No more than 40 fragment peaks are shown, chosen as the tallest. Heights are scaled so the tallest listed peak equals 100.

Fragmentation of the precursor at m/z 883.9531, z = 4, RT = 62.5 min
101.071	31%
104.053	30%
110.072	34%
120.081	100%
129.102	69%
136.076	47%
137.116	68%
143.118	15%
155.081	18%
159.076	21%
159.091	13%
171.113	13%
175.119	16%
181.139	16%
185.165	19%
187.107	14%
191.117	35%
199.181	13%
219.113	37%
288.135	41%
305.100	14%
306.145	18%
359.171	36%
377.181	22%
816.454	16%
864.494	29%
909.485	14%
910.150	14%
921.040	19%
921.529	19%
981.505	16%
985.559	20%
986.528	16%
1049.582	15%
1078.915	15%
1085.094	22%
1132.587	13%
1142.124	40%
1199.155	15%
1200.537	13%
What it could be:
  AFSAVDTDGN(+0.98)GTINAQELGAALKATGKNLSEAQLR (85%)
Chemical formula: C149H246N44O55
Calculated monoisotopic mass: 3531.7805 Da
Mass error: +0.8 ppm
Explained intensity: 56%
Backbone bonds with an ion: 13 of 34
Protein match: Calmodulin-like protein 5 (CALML5, Q9NZT1)
Measured neutral mass: 3531.783 Da
Ions assigned:
imm Q: 101.071
imm F: 120.081
internal AV-CO: 143.118
internal SA: 159.076
internal AV: 171.113
y1: 175.119
a2: 191.117
b2: 219.113
b3-H2O: 288.135
b3: 306.145
b4-H2O: 359.171
b4: 377.181
y7: 816.454
y17 2+: 864.494
y27 3+: 909.485
y18 2+: 921.040
y29 3+: 981.505
y19 2+: 985.559
y20 2+: 1049.582
y21 2+: 1085.094
y22 2+: 1142.124

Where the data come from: Sample: Homo sapiens. The sample: strain: MCF-7; material: cell lysate; method: SILAC, Q Exactive; silac pair: MCF-7 vs MCF-7 control. The sample was digested using trypsin. Fragmentation mode: HCD.